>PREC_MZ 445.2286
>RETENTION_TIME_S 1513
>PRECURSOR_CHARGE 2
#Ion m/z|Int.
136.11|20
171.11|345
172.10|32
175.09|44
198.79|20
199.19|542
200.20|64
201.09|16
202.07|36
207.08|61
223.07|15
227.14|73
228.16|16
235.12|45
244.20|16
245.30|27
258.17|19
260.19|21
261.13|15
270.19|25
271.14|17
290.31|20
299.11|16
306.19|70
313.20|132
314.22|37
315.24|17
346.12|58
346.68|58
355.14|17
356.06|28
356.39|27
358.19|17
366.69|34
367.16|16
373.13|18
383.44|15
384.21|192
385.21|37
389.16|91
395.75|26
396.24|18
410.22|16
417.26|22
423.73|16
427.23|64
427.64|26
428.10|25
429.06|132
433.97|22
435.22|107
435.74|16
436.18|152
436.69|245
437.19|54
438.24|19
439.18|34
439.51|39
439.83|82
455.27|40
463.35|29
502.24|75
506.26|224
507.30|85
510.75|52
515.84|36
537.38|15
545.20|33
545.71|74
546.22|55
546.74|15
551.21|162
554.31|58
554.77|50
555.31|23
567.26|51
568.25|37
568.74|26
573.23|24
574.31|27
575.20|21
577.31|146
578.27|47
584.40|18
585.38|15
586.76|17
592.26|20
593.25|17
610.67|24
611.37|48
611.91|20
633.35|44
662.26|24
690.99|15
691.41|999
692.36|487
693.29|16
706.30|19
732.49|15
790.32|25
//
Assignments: 175.09 = y1 +R; 306.19 = y2 +M; 435.22 = y3 +E; 506.26 = y4 +A; 577.31 = y5 +A; 691.41 = y6 +N; 790.32 = y7 +V; 199.19 = b2 +VV; 313.20 = b3 +N; 384.21 = b4 +A; 455.27 = b5 +A; 417.26 = y3-H2O; 567.26 = b6-NH3; 171.11 = a2; 436.18 = prec-H2O²⁺; 385.21 = b4 13C; 507.30 = y4 13C; 578.27 = y5 13C; 692.36 = y6 13C
Call: VVNAAEMR
Posterior probability: 99%
Alternative assignments: none
Elemental formula: C36H64N12O12S
Error: -6.8 ppm
Backbone bonds with an ion: 7 of 7
Organism: Prymnesium parvum
Measured neutral mass: 888.443 Da

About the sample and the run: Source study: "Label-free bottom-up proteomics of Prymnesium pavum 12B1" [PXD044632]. The biological source of the sample is Prymnesium parvum. Bottom-up label-free proteomics of the haptophyte alga Prymnesium parvum strain 12B1, aimed at finding tryptic peptides that confirm expression of the putative giant PKZILLA polyketide synthase proteins. One cell pellet was digested and injected three times as technical replicates. Recorded for this sample: strain: 12B1; material: lyophilized cell pellet; extract: tryptic peptides (urea/SDS lysate). Digestion: trypsin. The mass spectrometer used was Orbitrap Fusion, with CID as the fragmentation method. Fragment tolerance: 0.5 m/z.